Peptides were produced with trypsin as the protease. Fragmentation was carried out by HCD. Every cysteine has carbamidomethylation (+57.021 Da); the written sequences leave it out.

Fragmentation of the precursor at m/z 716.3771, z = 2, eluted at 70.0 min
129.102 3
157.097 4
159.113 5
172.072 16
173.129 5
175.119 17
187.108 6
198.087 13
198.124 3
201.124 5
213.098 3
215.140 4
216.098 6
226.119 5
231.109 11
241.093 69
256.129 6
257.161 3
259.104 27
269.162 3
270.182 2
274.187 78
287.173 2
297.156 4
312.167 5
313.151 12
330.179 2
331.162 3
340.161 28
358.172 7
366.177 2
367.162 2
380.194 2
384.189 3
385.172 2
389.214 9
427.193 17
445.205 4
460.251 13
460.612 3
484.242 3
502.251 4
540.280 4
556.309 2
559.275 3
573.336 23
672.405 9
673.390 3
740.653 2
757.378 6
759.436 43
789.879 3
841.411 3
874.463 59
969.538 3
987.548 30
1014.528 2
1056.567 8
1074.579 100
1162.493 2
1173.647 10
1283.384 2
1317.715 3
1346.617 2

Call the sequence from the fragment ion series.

Precursor neutral mass is 1430.740 Da (m/z 716.3771, charge state 2+).

y series | from C-terminus | start H2O + H+ (19.018):
y1 175.119: +156.101 = R
y2 274.187: +99.068 = V
y3 389.214: +115.027 = D
y4 460.251: +71.037 = A
y5 573.336: +113.085 = L/I
y6 672.405: +99.069 = V
y7 759.436: +87.031 = S
y8 874.463: +115.027 = D
y9 987.548: +113.085 = L/I
y10 1074.579: +87.031 = S
y11 1173.647: +99.068 = V
Step from the final y ion to the whole peptide (MH+): 258.10 = possibly E + E

b fragments, read from the N-terminus, starting with one proton (1.007):
b2 172.072: +171.065 = a gap, perhaps G + N
b3 259.104: +87.032 = S
b4 358.172: +99.068 = V
b5 445.205: +87.033 = S

Putting the steps together: (171.065 Da)SVSLDSVLADVR. This is not a full sequence. Read L as L or I.

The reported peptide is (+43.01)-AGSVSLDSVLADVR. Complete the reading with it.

(+43.01)-AG weighs 171.064, for the gap of 171.065.
The whole peptide comes to 1430.737 Da, against 1430.740 measured.

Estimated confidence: 99%
Fragment ions: 175.119 is y1, 274.187 is y2, 389.214 is y3, 460.251 is y4, 573.336 is y5, 672.405 is y6, 759.436 is y7, 874.463 is y8, 987.548 is y9, 1074.579 is y10, 1173.647 is y11, 172.072 is b2, 259.104 is b3, 358.172 is b4, 445.205 is b5, 257.161 is y2-NH3, 556.309 is y5-NH3, 969.538 is y9-H2O, 1056.567 is y10-H2O, 241.093 is b3-H2O, 340.161 is b4-H2O, 427.193 is b5-H2O, 540.280 is b6-H2O, 841.411 is b9-H2O, 231.109 is a3, 330.179 is a4, 159.113 is int. SV-CO, 173.129 is int. SL-CO, 187.108 is int. SV, 201.124 is int. SL, 331.162 is int. GSVS